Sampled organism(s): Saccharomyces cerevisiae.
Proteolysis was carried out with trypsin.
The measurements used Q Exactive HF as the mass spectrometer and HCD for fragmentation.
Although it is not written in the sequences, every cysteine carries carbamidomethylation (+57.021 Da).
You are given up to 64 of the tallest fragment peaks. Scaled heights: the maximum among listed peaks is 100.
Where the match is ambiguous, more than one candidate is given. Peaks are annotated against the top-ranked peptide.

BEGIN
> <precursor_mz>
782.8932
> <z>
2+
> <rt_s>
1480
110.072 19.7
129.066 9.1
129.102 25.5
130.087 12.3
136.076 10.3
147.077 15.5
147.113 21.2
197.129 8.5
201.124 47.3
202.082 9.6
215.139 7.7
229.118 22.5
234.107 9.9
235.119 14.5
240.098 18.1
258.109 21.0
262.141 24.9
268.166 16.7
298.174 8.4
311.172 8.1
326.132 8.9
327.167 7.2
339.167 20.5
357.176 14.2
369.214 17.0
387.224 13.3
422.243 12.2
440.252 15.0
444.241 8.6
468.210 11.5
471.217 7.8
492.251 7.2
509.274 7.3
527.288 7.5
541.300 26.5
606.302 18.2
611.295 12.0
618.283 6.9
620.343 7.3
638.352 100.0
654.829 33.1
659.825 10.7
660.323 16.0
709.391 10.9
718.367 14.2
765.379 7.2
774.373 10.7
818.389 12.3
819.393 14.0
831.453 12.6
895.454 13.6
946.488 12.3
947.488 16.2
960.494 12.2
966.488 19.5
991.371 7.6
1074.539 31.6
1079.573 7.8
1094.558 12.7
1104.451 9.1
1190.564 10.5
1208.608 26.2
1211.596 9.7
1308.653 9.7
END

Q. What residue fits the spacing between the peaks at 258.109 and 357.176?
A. Gap: 99.067 | Match: valine (V) | Residue mass: 99.068

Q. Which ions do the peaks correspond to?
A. 147.113 y1 +K; 444.241 y4 +PEA; 541.300 y5 +P; 638.352 y6 +P; 709.391 y7 +A; 895.454 y9 +DA; 966.488 y10 +A; 1079.573 y11 +L; 1208.608 y12 +E; 718.367 y14++ +QV; 258.109 b2 +EQ; 357.176 b3 +V; 129.102 y1-H2O; 130.087 y1-NH3; 201.124 y2-NH3; 620.343 y6-H2O; 240.098 b2-H2O; 339.167 b3-H2O; 468.210 b4-H2O; 774.373 parent-NH3++; 229.118 int VE

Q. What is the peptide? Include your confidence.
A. EQVELADAAPPPEAK
Posterior probability: 99%

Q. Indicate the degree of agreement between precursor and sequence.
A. With a calculated m/z of 782.8963, the error comes to -4.0 ppm.

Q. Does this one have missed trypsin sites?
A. No site was missed.